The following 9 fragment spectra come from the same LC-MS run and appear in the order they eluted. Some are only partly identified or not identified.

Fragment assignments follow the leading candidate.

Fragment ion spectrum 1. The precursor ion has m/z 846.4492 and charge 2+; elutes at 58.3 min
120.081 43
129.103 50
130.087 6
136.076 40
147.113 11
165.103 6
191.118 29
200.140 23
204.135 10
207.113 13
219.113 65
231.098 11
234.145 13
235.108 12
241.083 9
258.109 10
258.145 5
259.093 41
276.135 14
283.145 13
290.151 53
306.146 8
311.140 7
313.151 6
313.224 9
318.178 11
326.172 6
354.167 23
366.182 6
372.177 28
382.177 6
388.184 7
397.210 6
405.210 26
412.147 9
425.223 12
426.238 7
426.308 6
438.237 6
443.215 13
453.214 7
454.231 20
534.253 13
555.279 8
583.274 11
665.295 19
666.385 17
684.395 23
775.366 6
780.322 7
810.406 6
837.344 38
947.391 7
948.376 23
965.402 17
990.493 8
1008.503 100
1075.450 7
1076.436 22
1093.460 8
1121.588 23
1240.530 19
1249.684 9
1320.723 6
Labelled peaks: 147.113 = y1 +K, 234.145 = y2 +S, 397.210 = y3 +Y, 454.231 = y4 +G, 583.274 = y5 +E, 810.406 = y7 +NL, 1008.503 = y9 +PT, 1121.588 = y10 +I, 1249.684 = y11 +K, 1320.723 = y12 +A, 259.093 = b2 +EE, 372.177 = b3 +L, 443.215 = b4 +A, 684.395 = b6 +KI, 129.103 = y1-H2O, 130.087 = y1-NH3, 990.493 = y9-H2O, 241.083 = b2-H2O, 354.167 = b3-H2O, 666.385 = b6-H2O, 231.098 = a2, 313.151 = internal PTN, 313.224 = internal LAK, 426.238 = internal IPTN, 426.308 = internal LAKI, 555.279 = internal PTNLE, 136.076 = imm. Y
Proposed peptide: EELAKIPTNLEGYSK
Chance of being right: 99%
Mods: none; Calculated monoisotopic mass: 1690.8778 Da

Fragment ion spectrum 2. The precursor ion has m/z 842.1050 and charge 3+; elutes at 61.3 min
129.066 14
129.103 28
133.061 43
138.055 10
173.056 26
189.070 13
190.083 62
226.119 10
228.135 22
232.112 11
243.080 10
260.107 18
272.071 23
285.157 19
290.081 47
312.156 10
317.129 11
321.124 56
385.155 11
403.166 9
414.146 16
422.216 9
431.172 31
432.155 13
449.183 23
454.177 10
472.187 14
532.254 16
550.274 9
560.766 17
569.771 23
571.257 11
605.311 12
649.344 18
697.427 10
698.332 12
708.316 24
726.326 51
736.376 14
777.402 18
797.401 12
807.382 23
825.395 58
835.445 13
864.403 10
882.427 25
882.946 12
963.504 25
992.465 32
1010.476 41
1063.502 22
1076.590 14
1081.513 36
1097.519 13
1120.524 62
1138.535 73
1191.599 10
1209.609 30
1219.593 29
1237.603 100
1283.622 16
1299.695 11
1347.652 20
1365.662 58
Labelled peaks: 697.427 = b7, 129.103 = y1-H2O, 226.119 = b2-H2O
Proposed peptide: DKGIGLIPTVNSPGHM(ox)DAILNAM(ox)K
Chance of being right: 55%
Competing matches: other [45%]

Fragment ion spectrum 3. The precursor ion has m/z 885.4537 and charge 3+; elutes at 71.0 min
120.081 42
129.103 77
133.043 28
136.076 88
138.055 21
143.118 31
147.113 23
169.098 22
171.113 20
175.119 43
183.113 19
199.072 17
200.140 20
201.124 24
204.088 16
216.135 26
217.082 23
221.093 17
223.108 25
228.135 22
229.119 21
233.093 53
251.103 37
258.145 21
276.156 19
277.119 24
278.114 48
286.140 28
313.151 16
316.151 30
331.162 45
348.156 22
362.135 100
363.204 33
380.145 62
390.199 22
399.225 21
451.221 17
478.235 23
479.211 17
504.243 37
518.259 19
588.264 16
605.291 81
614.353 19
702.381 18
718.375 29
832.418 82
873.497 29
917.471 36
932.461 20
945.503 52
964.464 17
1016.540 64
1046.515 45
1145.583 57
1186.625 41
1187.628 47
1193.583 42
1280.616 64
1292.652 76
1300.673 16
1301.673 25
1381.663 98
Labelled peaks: 147.113 = y1 +K, 276.156 = y2 +E, 478.235 = y4 +AM, 964.464 = y18++, 216.135 = b2 +SK, 331.162 = b3 +D, 614.353 = b6 +IGL, 917.471 = b18++, 129.103 = y1-H2O, 258.145 = y2-H2O, 932.461 = y18-CH4SO++, 313.151 = b3-H2O
Proposed peptide: SKDIGLIPAINSPGHM(ox)DAMLVAMEK
Chance of being right: 75%
Competing matches: SKDIGLIPAINSPGHMDAM(ox)LVAMEK [15%]
Another precursor seems to contribute: YSEVFEAINITNNEK, 2+, precursor 885.93. Ions: 251.103 = b2, 380.145 = b3, 390.199 = y3, 479.211 = b4, 504.243 = y4, 605.291 = y5, 718.375 = y6, 832.418 = y7, 945.503 = y8, 1016.540 = y9, 1145.583 = y10, 1292.652 = y11, 1381.663 = b12

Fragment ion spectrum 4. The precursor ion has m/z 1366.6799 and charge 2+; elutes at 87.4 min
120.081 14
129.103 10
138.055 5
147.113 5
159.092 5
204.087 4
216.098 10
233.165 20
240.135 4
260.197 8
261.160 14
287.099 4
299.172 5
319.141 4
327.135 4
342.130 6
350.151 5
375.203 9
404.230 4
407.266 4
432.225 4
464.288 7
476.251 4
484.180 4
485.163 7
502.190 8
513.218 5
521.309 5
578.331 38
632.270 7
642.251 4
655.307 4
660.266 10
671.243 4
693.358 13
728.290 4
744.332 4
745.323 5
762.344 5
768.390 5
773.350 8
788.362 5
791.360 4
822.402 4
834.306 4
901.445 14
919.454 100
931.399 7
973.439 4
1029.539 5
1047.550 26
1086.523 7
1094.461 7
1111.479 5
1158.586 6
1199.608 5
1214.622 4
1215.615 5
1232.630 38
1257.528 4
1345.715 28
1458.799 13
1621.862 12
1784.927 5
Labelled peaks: 147.113 = y1 +K, 260.197 = y2 +L, 407.266 = y3 +F, 464.288 = y4 +G, 521.309 = y5 +G, 578.331 = y6 +G, 693.358 = y7 +D, 822.402 = y8 +E, 919.454 = y9 +P, 1047.550 = y10 +K, 1232.630 = y12 +GQ, 1345.715 = y13 +L, 1458.799 = y14 +I, 1621.862 = y15 +Y, 1784.927 = y16 +Y, 261.160 = b2 +FL, 375.203 = b3 +N, 476.251 = b4 +T, 762.344 = b7 +NGD, 1111.479 = b9 +WY, 129.103 = y1-H2O, 901.445 = y9-H2O, 1029.539 = y10-H2O, 1158.586 = y11-NH3, 1214.622 = y12-H2O, 744.332 = b7-H2O, 745.323 = b7-NH3, 931.399 = b8-NH3, 1094.461 = b9-NH3, 1257.528 = b10-NH3, 233.165 = a2, 216.098 = internal NT, 287.099 = internal NGD, 299.172 = internal LGQ, 319.141 = internal GGGF, 327.135 = internal YY, 342.130 = internal PED, 350.151 = internal WY, 513.218 = internal WYY, 120.081 = imm. F, 159.092 = imm. W, 1215.615 = y12-H2O iso1
Proposed peptide: FLNTNGDWYYILGQKPEDGGGFLK
Chance of being right: 99%
Mods: none; Calculated monoisotopic mass: 2731.3282 Da

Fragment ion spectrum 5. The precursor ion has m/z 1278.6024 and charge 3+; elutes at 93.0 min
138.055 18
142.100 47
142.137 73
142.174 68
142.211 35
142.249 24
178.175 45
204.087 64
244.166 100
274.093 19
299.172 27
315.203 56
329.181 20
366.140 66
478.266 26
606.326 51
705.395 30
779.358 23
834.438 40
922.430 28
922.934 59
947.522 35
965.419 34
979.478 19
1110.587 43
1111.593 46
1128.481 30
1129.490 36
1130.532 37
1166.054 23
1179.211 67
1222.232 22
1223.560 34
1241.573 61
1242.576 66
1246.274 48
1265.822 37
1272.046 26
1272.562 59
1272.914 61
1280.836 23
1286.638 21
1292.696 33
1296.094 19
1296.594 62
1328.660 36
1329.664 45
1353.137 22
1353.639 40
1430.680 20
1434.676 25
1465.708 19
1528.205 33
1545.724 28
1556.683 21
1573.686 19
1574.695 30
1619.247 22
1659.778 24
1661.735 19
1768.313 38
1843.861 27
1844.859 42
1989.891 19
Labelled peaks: 1110.587 = y9, 979.478 = y16++, 1430.680 = y23++, 1768.313 = y29++, 1179.211 = y29+++, 299.172 = b3 +GLQ, 1272.914 = prec-NH3+++, 1111.593 = y9 iso1
Proposed peptide: GLQPMAFNDGFYYEDKDDVQFDKDVLISYWSK
Chance of being right: 60%
Competing matches: other [40%]
Another precursor seems to contribute: SIQYTDAGEYIC(cam)TASNTIGQDSQSMYLEVQYAPK, 3+, precursor 1277.92. Ions: 244.166 = y2, 315.203 = y3, 329.181 = b3, 478.266 = y4, 606.326 = y5, 705.395 = y6, 779.358 = b7, 834.438 = y7, 947.522 = y8, 965.419 = b9, 1241.573 = b11, 1328.660 = y11, 1573.686 = b14, 1843.861 = y16

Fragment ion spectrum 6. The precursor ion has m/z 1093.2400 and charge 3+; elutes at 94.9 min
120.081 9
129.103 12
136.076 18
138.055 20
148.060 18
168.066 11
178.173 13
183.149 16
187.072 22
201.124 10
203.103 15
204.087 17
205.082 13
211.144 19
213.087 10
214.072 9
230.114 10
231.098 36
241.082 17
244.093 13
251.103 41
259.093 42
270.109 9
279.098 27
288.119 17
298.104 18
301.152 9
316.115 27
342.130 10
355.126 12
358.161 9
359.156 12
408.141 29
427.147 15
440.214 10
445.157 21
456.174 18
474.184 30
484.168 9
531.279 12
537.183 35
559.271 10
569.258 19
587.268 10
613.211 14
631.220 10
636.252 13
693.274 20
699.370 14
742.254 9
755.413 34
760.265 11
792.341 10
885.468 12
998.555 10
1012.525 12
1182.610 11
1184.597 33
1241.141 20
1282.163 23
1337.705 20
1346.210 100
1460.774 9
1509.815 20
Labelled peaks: 1509.815 = y13, 755.413 = y13++, 1012.525 = y18++, 1184.597 = y22++, 1241.141 = y23++ +I, 1346.210 = y25++ +PI, 231.098 = b2 +TE, 288.119 = b3 +G, 359.156 = b4 +A, 474.184 = b5 +D, 587.268 = b6 +I, 129.103 = y1-H2O, 1337.705 = y25-NH3++, 213.087 = b2-H2O, 270.109 = b3-H2O, 456.174 = b5-H2O, 569.258 = b6-H2O, 203.103 = a2, 559.271 = a6, 244.093 = internal GAD, 120.081 = imm. F, 136.076 = imm. Y
Proposed peptide: TEGADIPIIGGMVAAWADTPSARYSPSRLFK
Chance of being right: 90%
Mods: none; Calculated monoisotopic mass: 3276.6601 Da

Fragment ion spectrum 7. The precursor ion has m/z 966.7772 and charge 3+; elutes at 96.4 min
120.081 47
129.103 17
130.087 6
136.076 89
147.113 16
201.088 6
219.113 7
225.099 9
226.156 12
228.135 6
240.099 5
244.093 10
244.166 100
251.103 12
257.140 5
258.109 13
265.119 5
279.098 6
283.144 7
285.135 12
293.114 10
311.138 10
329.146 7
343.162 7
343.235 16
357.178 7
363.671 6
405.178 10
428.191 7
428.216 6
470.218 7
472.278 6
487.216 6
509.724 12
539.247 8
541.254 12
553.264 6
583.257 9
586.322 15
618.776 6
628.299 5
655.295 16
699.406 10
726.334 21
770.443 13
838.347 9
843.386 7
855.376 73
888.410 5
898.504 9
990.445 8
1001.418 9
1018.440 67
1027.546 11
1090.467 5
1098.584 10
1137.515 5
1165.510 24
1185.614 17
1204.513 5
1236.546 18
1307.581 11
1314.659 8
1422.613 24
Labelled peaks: 147.113 = y1 +K, 553.264 = y5, 888.410 = y8 +TSF, 1090.467 = y10 +SD, 1204.513 = y11 +N, 225.099 = b2 +SH, 628.299 = b12++, 129.103 = y1-H2O, 130.087 = y1-NH3, 1236.546 = b23-H2O++, 120.081 = imm. F, 136.076 = imm. Y
Proposed peptide: SHGLKPMAFNDGIYYNSDTSFGSFDK
Chance of being right: 90%
Mods: none; Calculated monoisotopic mass: 2897.2967 Da
Another precursor seems to contribute: HFANANAEYFAADYESAEQALNEVPK, 3+, precursor 967.11. Ions: 244.166 = y2, 285.135 = b2, 343.235 = y3, 470.218 = b4, 472.278 = y4, 541.254 = b5, 586.322 = y5, 655.295 = b6, 699.406 = y6, 726.334 = b7, 770.443 = y7, 855.376 = b8, 898.504 = y8, 1018.440 = b9, 1027.546 = y9, 1098.584 = y10, 1165.510 = b10, 1185.614 = y11, 1307.581 = b12, 1314.659 = y12, 1422.613 = b13

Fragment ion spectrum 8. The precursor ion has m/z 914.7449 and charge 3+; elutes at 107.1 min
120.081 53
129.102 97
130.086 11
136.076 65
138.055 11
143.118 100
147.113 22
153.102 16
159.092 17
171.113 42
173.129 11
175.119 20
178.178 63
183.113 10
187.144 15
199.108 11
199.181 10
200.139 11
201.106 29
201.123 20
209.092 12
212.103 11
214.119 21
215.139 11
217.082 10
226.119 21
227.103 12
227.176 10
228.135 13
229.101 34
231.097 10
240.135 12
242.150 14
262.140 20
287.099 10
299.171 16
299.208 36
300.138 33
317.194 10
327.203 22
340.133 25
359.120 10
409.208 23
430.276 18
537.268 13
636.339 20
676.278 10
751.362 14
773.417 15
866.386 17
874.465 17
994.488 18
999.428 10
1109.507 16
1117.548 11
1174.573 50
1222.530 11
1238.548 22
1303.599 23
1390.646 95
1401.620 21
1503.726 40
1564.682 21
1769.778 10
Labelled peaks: 147.113 = y1 +K, 262.140 = y2 +D, 409.208 = y3 +F, 537.268 = y4 +Q, 636.339 = y5 +V, 751.362 = y6 +D, 866.386 = y7 +D, 994.488 = y8 +K, 1109.507 = y9 +D, 1238.548 = y10 +E, 1401.620 = y11 +Y, 1564.682 = y12 +Y, 999.428 = y16++, 1222.530 = y20++, 171.113 = b2 +GL, 299.171 = b3 +Q, 129.102 = y1-H2O, 130.086 = y1-NH3, 153.102 = b2-H2O, 143.118 = a2, 287.099 = internal NDG, 300.138 = internal PMA, 676.278 = internal PMAFND, 120.081 = imm. F, 136.076 = imm. Y
Proposed peptide: GLQPMAFNDGFYYEDKDDVQFDK
Chance of being right: 99%
Mods: none; Calculated monoisotopic mass: 2741.1955 Da
Another precursor seems to contribute: GVGIISEGNETVEDIAAR, 2+, precursor 915.47. Ions: 175.119 = y1, 214.119 = b3, 317.194 = y3, 327.203 = b4, 430.276 = y4, 773.417 = y7, 874.465 = y8, 1117.548 = y10, 1174.573 = y11, 1390.646 = y13, 1503.726 = y14

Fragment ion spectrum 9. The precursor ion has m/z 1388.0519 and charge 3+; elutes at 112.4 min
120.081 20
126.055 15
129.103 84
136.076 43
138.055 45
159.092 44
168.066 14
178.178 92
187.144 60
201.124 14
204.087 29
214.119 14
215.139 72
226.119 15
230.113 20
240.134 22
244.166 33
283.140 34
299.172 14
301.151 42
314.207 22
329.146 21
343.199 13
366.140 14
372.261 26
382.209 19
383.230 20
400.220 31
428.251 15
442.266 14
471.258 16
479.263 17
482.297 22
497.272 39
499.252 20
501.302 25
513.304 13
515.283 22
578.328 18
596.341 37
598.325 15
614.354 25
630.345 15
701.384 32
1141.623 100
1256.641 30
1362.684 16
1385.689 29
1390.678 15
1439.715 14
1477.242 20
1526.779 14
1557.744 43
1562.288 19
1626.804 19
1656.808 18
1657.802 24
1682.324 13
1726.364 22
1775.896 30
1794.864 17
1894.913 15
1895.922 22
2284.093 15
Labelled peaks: 244.166 = y2 +PK, 372.261 = y3 +K, 501.302 = y4 +E, 630.345 = y5 +E, 701.384 = y6 +A, 1141.623 = y11, 215.139 = b2 +TL, 314.207 = b3 +V, 428.251 = b4 +N, 515.283 = b5 +S, 614.354 = b6 +V, 129.103 = y1-H2O, 497.272 = b5-H2O, 596.341 = b6-H2O, 187.144 = a2, 283.140 = internal VNS-H2O, 299.172 = internal VAQ, 301.151 = internal VNS, 329.146 = internal AQE, 343.199 = internal TQI, 400.220 = internal VNSV, 442.266 = internal VTQI
Proposed peptide: TLVNSVVAQEAVTQIVEVGTMVTHVGDENGQAAIAEEKPK
Chance of being right: 90%
Mods: none; Calculated monoisotopic mass: 4161.1264 Da

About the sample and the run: The proteins were cleaved with trypsin. Fragmentation by HCD; spectra measured on Orbitrap Fusion Lumos.